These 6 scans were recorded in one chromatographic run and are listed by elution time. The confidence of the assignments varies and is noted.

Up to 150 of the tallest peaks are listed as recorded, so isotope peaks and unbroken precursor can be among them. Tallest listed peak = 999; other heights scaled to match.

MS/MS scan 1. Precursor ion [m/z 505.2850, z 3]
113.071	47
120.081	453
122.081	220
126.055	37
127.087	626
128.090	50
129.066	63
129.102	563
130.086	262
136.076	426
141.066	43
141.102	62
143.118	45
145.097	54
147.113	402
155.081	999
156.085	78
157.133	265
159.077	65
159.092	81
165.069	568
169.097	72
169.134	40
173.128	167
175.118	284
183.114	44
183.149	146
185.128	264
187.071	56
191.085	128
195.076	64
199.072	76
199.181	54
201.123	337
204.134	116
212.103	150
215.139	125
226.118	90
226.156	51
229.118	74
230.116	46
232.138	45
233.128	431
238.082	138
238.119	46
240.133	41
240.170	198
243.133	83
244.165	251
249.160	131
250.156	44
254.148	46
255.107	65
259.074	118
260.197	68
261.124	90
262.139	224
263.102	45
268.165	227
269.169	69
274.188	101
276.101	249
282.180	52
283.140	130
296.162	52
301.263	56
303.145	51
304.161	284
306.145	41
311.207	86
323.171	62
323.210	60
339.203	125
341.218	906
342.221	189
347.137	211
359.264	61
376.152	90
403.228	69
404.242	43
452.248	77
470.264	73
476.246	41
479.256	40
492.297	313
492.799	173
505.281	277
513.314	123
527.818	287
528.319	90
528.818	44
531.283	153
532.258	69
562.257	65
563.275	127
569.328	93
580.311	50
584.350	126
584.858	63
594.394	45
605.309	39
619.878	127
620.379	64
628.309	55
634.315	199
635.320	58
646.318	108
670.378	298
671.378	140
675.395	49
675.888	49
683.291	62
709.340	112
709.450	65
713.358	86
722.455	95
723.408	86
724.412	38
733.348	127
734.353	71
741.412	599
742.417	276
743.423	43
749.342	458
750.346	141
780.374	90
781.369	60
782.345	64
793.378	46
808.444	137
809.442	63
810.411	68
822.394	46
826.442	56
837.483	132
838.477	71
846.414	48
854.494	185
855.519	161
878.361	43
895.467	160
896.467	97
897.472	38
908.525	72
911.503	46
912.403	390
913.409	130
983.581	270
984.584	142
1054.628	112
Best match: M[Oxidation]QAIAPAAK[Methyl]VLQDK - likely, 75%; alternatively M[Oxidation]QAIAPAAKVLQD[Methyl]K - long shot, 5%
Same sequence; the site is what is uncertain.
Labelled peaks for the first candidate:
129.102 y1-H2O
130.086 y1-NH3
147.113 y1
212.103 b2-CH4SO
259.074 b2-NH3
262.139 y2
276.101 b2
283.140 b3-CH4SO
347.137 b3
492.297 y9++
492.799 y9++ iso1
505.281 prec+++
527.818 y10++
528.319 y10++ iso1
528.818 y10++ iso2
584.350 y11++
619.878 y12++
620.379 y12++ iso1
628.309 b6
675.395 y13-NH3++
895.467 b9-NH3
896.467 b9-NH3 iso1
897.472 b9-NH3 iso2
983.581 y9
984.584 y9 iso1
1054.628 y10

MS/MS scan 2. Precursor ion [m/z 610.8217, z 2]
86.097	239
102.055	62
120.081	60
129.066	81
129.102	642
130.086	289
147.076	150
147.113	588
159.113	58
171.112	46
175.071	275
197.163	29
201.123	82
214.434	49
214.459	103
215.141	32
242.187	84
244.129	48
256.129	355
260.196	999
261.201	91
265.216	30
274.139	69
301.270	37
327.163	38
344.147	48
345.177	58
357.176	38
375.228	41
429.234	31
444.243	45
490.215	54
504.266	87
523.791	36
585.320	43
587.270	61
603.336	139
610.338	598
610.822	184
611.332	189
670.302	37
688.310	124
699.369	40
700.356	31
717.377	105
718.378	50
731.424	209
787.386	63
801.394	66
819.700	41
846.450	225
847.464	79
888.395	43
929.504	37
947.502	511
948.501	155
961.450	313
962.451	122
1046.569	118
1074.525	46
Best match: unidentified

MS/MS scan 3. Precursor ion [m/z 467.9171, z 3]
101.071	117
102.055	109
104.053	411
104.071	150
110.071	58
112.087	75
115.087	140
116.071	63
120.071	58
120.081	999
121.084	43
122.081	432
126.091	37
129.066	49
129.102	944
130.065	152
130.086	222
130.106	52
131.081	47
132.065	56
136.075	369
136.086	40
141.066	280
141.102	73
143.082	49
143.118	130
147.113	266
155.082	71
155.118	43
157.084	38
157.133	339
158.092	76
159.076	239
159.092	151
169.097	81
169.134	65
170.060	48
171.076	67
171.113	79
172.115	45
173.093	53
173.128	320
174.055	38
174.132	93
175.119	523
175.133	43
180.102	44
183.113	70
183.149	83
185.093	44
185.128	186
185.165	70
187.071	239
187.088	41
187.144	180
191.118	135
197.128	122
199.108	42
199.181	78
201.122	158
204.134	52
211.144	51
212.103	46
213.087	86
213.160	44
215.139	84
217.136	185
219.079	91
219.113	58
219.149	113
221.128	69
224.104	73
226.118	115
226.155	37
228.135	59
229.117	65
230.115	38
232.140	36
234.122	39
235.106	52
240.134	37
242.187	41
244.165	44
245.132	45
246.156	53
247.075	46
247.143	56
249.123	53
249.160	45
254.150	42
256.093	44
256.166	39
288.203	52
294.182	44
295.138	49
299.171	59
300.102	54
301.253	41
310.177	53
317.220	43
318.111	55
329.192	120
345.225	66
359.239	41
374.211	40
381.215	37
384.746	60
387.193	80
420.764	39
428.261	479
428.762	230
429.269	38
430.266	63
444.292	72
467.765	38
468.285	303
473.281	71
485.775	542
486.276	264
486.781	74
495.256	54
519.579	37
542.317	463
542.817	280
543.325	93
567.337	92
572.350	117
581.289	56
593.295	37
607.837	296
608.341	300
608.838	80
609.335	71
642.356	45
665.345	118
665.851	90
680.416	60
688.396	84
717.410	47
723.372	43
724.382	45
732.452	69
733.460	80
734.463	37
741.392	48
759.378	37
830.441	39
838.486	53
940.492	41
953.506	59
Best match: ADMLDSALVRPGR as its M+1 isotope - near certain, 99%
Calculated monoisotopic mass: 1399.7242 Da | Matched intensity: 31% | Order not shown by the fragments: A7-R10
Labelled peaks:
104.053 Imm-M
112.087 Imm-R-NH3
158.092 y1-NH3
159.076 a2
175.119 y1
187.071 b2
232.140 y2
300.102 b3-H2O
318.111 b3
329.192 y3
384.746 y7++
428.261 y8++
428.762 y8++ iso1
485.775 y9++
486.276 y9++ iso1
486.781 y9++ iso2
542.317 y10++
542.817 y10++ iso1
567.337 y5-NH3
607.837 y11++
608.341 y11++ iso1
608.838 y11++ iso2
609.335 y11++ iso3
665.345 y12++
665.851 y12++ iso1
680.416 y6-NH3
838.486 y8-NH3

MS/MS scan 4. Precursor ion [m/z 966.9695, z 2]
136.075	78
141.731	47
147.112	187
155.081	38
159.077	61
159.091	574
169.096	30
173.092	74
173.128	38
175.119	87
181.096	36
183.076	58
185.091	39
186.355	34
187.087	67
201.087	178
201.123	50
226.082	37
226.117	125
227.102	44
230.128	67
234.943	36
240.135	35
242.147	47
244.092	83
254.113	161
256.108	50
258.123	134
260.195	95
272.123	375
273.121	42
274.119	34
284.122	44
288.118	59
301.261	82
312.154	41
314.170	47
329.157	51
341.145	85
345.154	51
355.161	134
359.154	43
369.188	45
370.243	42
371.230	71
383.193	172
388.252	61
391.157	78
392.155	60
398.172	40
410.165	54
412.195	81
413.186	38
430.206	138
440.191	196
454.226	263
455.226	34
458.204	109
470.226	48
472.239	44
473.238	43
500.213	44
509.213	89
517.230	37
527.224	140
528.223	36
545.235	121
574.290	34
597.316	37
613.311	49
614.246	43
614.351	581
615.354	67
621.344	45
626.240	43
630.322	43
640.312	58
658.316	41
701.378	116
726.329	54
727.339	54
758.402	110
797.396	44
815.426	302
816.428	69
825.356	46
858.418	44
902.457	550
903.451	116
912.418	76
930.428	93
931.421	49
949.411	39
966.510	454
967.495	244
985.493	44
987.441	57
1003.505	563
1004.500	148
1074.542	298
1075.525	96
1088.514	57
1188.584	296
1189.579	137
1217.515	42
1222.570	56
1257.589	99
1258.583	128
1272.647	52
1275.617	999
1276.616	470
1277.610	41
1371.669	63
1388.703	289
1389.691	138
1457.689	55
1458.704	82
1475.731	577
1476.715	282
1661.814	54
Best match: no peptide assigned

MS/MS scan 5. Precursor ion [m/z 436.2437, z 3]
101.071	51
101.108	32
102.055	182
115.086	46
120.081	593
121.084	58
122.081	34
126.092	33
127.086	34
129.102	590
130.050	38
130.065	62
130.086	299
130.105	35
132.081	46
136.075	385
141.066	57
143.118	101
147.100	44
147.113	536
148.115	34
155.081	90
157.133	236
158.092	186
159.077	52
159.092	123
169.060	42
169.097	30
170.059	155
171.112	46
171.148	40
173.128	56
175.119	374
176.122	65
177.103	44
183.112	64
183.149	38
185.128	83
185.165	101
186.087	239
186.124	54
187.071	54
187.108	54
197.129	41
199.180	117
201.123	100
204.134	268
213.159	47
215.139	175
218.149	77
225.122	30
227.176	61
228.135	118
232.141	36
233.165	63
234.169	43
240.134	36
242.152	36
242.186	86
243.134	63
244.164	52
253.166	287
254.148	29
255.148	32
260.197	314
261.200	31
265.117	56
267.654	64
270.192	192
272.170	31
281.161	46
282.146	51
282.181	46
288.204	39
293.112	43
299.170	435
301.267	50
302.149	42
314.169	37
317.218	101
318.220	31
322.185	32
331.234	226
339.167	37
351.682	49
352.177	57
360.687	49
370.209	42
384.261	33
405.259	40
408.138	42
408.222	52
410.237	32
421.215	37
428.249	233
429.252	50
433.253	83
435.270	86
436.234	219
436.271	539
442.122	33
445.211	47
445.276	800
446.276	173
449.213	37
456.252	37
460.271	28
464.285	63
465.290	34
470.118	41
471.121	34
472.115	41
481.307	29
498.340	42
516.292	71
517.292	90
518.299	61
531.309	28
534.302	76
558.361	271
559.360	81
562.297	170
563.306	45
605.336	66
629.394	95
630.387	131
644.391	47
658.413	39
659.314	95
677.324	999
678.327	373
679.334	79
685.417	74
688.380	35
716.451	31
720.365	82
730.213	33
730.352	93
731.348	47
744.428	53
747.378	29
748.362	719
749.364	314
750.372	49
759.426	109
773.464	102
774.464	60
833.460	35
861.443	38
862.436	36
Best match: LRYEDAINALK as its M+1 isotope - near certain, 99%
Calculated monoisotopic mass: 1304.7089 Da | Matched intensity: 58% | Order not shown by the fragments: L1-R2
Labelled peaks:
101.108 Imm-K
102.055 Imm-E
127.086 b2-NH3++
129.102 y1-H2O
130.086 y1-NH3
136.075 Imm-Y
147.113 y1
148.115 y1 iso1
157.133 internal AI-CO
158.092 internal NA-CO
159.077 internal DA-CO
185.128 internal AI
186.087 internal NA
187.071 internal DA
228.135 internal IN
242.186 y2-H2O
253.166 b2-NH3
260.197 y2
261.200 y2 iso1
265.117 internal YE-CO
270.192 b2
293.112 internal YE
299.170 internal AIN
331.234 y3
339.167 b5++
370.209 internal AINA
405.259 a3
408.138 internal YED
428.249 y4-NH3
429.252 y4-NH3 iso1
433.253 b3
445.276 y4
446.276 y4 iso1
449.213 internal RYE
534.302 a4
558.361 y5
559.360 y5 iso1
562.297 b4
629.394 y6
659.314 b5-H2O
677.324 b5
678.327 b5 iso1
679.334 b5 iso2
720.365 a6
730.352 b6-H2O
744.428 y7
748.362 b6
749.364 b6 iso1
750.372 b6 iso2
861.443 b7

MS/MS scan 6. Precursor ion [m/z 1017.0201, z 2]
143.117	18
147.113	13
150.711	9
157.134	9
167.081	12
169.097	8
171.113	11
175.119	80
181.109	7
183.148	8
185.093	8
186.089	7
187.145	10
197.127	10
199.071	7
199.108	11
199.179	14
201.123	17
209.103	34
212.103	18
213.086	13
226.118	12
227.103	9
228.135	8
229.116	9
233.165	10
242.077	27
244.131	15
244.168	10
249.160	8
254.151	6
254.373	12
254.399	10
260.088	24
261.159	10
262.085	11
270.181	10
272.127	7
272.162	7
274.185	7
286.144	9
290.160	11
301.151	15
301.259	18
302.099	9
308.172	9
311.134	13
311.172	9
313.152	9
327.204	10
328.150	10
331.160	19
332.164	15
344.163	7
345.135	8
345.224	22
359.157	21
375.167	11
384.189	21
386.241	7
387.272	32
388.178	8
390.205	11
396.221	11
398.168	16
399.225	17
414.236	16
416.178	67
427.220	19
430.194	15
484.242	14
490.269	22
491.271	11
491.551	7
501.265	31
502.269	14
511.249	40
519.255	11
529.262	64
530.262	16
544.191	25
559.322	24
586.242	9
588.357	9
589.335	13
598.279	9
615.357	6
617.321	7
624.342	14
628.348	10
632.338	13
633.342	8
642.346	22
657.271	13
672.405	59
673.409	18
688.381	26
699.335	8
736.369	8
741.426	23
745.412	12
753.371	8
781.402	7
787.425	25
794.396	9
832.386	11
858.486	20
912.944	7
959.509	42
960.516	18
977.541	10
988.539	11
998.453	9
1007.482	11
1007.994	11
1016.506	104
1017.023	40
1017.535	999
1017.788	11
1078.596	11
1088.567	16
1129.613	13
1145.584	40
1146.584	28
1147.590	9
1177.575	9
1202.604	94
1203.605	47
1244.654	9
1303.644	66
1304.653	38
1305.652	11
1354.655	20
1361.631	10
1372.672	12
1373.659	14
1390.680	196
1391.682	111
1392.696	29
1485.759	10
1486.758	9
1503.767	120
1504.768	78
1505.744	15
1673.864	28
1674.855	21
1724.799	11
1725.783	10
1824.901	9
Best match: DSGVGIISTGGETADLGDLVR as its M+1 isotope - near certain, 99%
Calculated monoisotopic mass: 2031.0120 Da | Matched intensity: 45% | Order not shown by the fragments: D1-G3, T13-A14, G17-D18
Labelled peaks:
143.117 internal GI-CO
171.113 internal GI
175.119 y1
201.123 internal IS
226.118 internal SGV-H2O
229.116 internal DL
242.077 b3-H2O
244.131 internal SGV
260.088 b3
270.181 internal VGI
274.185 y2
301.151 internal SGVG
327.204 internal GVGI
331.160 a4
359.157 b4
387.272 y3
398.168 b5-H2O
399.225 internal LGDL
416.178 b5
501.265 a6
502.269 a6 iso1
511.249 b6-H2O
529.262 b6
530.262 b6 iso1
559.322 y5
624.342 b7-H2O
642.346 b7
672.405 y6
673.409 y6 iso1
787.425 y7
959.509 y9
960.516 y9 iso1
1088.567 y10
1145.584 y11
1146.584 y11 iso1
1147.590 y11 iso2
1202.604 y12
1203.605 y12 iso1
1303.644 y13
1304.653 y13 iso1
1305.652 y13 iso2
1372.672 y14-H2O
1373.659 y14-NH3
1390.680 y14
1391.682 y14 iso1
1392.696 y14 iso2
1485.759 y15-H2O
1486.758 y15-H2O iso1
1503.767 y15
1504.768 y15 iso1
1673.864 y17
1674.855 y17 iso1

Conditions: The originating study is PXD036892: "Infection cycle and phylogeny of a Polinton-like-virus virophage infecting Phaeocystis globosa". Experimental condition: method: Q Exactive HF. Protein digestion was performed with trypsin. The fragments were produced by HCD.